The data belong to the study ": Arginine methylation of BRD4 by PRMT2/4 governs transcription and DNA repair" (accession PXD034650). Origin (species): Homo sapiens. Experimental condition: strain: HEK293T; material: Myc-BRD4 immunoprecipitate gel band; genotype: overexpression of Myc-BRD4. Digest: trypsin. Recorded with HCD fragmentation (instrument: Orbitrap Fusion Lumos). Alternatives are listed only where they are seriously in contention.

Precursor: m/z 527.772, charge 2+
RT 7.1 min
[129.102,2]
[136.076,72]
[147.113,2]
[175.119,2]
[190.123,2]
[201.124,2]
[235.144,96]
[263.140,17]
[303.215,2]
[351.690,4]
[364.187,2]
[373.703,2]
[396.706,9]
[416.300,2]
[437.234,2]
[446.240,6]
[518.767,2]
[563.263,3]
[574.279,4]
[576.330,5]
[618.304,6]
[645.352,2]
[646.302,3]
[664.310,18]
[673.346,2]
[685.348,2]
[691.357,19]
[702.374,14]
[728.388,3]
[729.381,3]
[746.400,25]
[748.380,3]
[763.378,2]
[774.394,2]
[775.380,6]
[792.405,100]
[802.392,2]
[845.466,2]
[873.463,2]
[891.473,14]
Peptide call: YVTS(fo)C(cam)LRK - 90%
Formula: C45H75N13O14S
Calculated mass: 1053.5277 Da
Bond coverage: 7 of 7
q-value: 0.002
Protein: Bromodomain-containing protein 4 (BRD4, O60885)
Fragment ions: 129.102: y1-H2O | 136.076: imm. Y | 147.113: y1 | 201.124: internal VT | 235.144: a2 | 263.140: b2 | 303.215: y2 | 364.187: b3 | 396.706: y6++ | 416.300: y3 | 437.234: y7-H2O++ | 446.240: y7++ | 518.767: parent-H2O++ | 576.330: y4 | 673.346: y5-H2O | 691.357: y5 | 774.394: y6-H2O | 775.380: y6-NH3 | 792.405: y6 | 873.463: y7-H2O | 891.473: y7